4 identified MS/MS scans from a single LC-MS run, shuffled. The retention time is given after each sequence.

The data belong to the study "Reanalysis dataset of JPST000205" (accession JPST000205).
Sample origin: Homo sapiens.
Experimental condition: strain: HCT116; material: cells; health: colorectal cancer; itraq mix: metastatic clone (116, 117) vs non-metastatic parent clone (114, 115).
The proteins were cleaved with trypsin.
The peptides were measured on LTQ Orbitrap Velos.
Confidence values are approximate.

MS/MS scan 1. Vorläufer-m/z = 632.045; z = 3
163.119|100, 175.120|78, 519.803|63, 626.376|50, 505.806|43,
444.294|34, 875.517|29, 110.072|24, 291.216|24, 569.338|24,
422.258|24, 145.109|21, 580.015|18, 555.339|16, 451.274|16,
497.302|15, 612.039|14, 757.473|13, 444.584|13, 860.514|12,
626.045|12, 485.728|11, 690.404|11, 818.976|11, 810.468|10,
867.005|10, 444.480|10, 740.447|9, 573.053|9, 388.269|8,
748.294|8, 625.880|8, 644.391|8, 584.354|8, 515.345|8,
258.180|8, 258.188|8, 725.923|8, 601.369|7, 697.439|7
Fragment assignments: 175.12: y1 +R, 515.35: y4 +ALR, 644.39: y5 +E, 757.47: y6 +I, 497.30: y8²⁺ +HV, 818.98: y12²⁺, 451.27: b5²⁺, 519.80: b6²⁺ +H, 569.34: b7²⁺ +V, 625.88: b8²⁺ +I, 690.40: b9²⁺ +E, 725.92: b10²⁺ +A, 860.51: b12²⁺ +LR, 740.45: y6-NH3, 810.47: y12-NH3²⁺, 626.05: prec-H2O³⁺, 626.38: prec-NH3³⁺, 110.07: imm H, 145.11: cleaved tag
Candidate sequences:
1. (itraq4)-LQNK(itraq4)EHVIEALRR - near certain, 99%
RT: 44.2 min

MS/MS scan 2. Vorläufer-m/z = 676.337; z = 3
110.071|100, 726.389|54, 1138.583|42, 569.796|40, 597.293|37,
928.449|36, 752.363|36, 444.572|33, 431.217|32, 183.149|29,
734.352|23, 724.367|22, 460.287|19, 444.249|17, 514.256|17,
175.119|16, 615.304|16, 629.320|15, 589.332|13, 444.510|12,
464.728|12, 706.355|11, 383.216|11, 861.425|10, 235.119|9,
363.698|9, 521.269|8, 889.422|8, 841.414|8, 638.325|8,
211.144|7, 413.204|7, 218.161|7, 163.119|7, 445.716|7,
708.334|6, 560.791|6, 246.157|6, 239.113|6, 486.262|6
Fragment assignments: 175.12: y1 +R, 460.29: y4 +ATL, 589.33: y5 +E, 726.39: y6 +H, 363.70: y6²⁺, 841.41: y7 +D, 928.45: y8 +S, 464.73: y8²⁺, 521.27: y9²⁺ +I, 1138.58: y10 +P, 569.80: y10²⁺, 638.33: y11²⁺ +H, 246.16: b1 +(itraq4)-T, 383.22: b2 +H, 514.26: b3 +M, 615.30: b4 +T, 752.36: b5 +H, 889.42: b6 +H, 560.79: y10-H2O²⁺, 629.32: y11-H2O²⁺, 597.29: b4-H2O, 734.35: b5-H2O, 218.16: a1, 486.26: a3, 724.37: a5, 861.43: a6, 183.15: internal PI-CO, 211.14: internal PI, 235.12: internal HP, 239.11: internal TH, 413.20: internal PISD, 110.07: imm H
Candidate sequences:
1. (itraq4)-THMTHHPISDHEATLR - near certain, 99%
RT: 13.7 min

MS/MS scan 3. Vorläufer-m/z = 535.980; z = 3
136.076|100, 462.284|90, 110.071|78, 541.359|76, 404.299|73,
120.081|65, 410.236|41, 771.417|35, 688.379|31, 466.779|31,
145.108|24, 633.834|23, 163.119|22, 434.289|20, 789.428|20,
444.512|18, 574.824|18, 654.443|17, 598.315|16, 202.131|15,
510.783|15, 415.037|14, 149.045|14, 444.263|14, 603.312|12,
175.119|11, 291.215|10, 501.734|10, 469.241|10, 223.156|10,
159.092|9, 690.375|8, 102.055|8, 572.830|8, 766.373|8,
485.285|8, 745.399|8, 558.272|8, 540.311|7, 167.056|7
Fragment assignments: 291.22: y1 +K(itraq4), 404.30: y2 +L, 541.36: y3 +H, 654.44: y4 +I, 572.83: y8²⁺, 202.13: b1 +(itraq4)-G, 462.28: b3 +IF, 688.38: b5 +PE, 789.43: b6 +T, 771.42: b6-H2O, 434.29: a3, 102.06: imm E, 110.07: imm H, 120.08: imm F, 136.08: imm Y, 145.11: cleaved tag
Candidate sequences:
1. (itraq4)-GIFPETYIHLK(itraq4) - near certain, 99%
RT: 83.3 min

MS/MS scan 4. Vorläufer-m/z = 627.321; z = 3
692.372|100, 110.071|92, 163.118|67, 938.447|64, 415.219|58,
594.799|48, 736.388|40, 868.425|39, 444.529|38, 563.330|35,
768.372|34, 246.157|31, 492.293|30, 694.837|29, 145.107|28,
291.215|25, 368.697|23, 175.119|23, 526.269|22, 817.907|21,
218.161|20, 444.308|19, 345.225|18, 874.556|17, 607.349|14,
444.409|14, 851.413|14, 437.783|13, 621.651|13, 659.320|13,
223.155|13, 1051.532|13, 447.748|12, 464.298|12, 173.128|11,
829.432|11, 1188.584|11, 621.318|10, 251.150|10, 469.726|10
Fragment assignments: 175.12: y1 +R, 607.35: y3 +C(cam)K(itraq4), 736.39: y4 +E, 368.70: y4²⁺, 851.41: y5 +D, 938.45: y6 +S, 469.73: y6²⁺, 1051.53: y7 +I, 526.27: y7²⁺, 1188.58: y8 +H, 594.80: y8²⁺, 659.32: y9²⁺ +E, 694.84: y10²⁺ +A, 768.37: y11²⁺ +F, 817.91: y12²⁺ +V, 246.16: b1 +(itraq4)-T, 345.23: b2 +V, 492.29: b3 +F, 563.33: b4 +A, 692.37: b5 +E, 829.43: b6 +H, 415.22: b6²⁺, 218.16: a1, 464.30: a3, 621.32: prec-H2O³⁺, 621.65: prec-NH3³⁺, 223.16: internal HI-CO, 251.15: internal HI, 110.07: imm H, 145.11: cleaved tag
Candidate sequences:
1. (itraq4)-TVFAEHISDEC(cam)K(itraq4)R - near certain, 99%
RT: 36.1 min